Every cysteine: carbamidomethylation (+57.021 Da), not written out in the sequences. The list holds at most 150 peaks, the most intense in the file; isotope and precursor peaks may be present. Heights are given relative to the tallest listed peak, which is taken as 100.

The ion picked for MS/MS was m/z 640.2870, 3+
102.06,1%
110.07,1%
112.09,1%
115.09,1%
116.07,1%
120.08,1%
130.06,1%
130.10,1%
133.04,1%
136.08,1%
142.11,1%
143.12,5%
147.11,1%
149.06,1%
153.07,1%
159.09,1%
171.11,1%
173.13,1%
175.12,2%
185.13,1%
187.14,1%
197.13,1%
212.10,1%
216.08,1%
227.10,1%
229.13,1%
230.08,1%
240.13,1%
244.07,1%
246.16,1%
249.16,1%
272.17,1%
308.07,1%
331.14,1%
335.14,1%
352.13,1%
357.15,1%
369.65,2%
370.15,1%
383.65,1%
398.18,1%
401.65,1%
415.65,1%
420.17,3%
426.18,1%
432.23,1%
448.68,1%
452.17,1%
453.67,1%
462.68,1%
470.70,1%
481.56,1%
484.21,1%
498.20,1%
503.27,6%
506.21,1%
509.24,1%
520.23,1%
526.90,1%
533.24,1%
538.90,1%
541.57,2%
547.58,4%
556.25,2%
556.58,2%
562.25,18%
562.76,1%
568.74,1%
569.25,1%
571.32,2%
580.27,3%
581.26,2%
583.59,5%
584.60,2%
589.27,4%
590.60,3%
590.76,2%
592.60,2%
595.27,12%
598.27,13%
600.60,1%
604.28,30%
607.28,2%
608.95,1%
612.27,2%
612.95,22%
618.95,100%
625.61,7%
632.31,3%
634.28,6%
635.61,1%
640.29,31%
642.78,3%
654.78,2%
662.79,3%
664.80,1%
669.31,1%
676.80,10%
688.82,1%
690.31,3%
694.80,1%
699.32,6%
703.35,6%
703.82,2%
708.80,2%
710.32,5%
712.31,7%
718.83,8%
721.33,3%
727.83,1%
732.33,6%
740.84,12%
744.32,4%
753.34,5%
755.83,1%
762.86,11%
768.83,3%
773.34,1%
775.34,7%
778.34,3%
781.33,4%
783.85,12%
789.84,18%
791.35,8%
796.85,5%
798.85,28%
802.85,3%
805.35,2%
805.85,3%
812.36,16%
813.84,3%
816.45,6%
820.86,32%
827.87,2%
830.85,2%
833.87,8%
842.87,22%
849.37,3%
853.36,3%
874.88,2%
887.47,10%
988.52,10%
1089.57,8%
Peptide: no peptide assigned

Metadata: The sample comes from Bos taurus. The study examines whether GDP-tubulin can assemble into microtubules. Proteomics compares the protein content of tubulin purified from bovine brain (Total) with microtubules grown from stable GMPCPP seeds in the presence of GDP-tubulin or GTP-tubulin. The digestion used trypsin. The peptides were measured on Q Exactive HF.